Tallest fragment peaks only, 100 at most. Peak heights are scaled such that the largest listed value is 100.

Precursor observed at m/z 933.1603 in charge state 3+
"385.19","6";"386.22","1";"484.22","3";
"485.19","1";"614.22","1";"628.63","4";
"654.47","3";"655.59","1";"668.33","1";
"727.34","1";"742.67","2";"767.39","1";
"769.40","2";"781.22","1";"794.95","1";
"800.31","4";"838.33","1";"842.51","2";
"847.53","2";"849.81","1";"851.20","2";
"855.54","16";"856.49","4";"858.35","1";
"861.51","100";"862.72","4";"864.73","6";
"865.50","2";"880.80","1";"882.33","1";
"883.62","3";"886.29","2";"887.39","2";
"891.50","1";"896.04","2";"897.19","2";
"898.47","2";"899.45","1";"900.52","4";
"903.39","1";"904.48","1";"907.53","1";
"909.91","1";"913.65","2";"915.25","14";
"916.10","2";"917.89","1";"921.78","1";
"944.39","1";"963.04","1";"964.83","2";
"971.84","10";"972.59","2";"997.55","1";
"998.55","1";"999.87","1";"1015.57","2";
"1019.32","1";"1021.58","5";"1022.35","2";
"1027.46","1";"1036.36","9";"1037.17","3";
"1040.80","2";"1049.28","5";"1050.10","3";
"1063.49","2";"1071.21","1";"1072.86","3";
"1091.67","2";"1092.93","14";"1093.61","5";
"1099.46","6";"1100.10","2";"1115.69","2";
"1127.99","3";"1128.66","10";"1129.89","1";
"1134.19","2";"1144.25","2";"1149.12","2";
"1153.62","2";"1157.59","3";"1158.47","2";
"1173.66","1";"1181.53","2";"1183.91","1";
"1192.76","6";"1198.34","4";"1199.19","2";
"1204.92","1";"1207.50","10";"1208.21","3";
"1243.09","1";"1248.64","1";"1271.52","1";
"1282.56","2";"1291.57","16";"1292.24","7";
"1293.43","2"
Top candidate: SEPTQALELTEDDIK[+229.1629]EDGIVPLR (99%)
PTMs: a TMT 6/10/11-plex tag on K15
Molecular formula: C118[13C]4H202N29[15N]O44
Calculated monoisotopic mass: 2796.4596 Da
Precursor mass error: -0.2 ppm
Explained intensity: 49%
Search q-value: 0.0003
Protein match: Thioredoxin-like protein 1 (TXNL1, O43396)
Order not shown by the fragments: S1-E2, P3-A6, E11-D12, D13-I14, K15-D17, G18-I19, P21-R23
Ion assignments:
484.22 → y4
654.47 → y6 +GI
628.63 → y9++ +K[+229.1629]ED
742.67 → y11++ +DI
864.73 → y13++ +ED
915.25 → y14++ +T
971.84 → y15++ +L
1036.36 → y16++ +E
1092.93 → y17++ +L
1291.57 → y21++
861.51 → y21+++
1157.59 → b19++
1207.50 → b20++ +V
485.19 → y4 M+1
655.59 → y6 M+1

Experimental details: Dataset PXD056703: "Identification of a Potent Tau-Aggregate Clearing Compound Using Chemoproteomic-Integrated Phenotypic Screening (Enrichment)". The sample was taken from Homo sapiens. Experimental condition: strain: SH-SY5Y; material: cell lysate; extract: streptavidin enrichment of probe-labelled proteins. Protease used: trypsin. Instrument: Orbitrap Fusion Lumos, CID. Fragment tolerance: 0.5 m/z.